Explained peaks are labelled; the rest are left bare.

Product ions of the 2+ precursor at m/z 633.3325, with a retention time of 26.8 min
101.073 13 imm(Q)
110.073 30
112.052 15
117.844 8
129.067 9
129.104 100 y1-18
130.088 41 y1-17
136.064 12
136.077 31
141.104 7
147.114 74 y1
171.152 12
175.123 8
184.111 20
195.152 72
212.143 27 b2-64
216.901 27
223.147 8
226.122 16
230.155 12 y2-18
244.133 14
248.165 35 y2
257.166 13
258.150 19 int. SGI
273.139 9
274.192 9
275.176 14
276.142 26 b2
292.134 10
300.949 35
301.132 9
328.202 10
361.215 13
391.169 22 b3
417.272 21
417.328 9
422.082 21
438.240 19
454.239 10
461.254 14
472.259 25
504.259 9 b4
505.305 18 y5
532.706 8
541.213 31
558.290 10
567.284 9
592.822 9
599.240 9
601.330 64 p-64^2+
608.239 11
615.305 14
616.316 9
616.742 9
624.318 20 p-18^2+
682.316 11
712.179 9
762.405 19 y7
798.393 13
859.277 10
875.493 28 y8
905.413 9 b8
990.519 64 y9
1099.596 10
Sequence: M(+15.99)KDLQESGITK
Reliability: high
Chemical formula: C52H92N14O20S | Precursor error: +13.5 ppm | Cleavages seen: 7 of 10 | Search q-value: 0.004 | Order not shown by the fragments: M1-K2, Q5-E6, S7-G8

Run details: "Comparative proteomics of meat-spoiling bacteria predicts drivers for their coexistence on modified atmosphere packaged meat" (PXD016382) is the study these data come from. enzyme=trypsin. How were the spectra acquired? On Q Exactive HF-X, using HCD.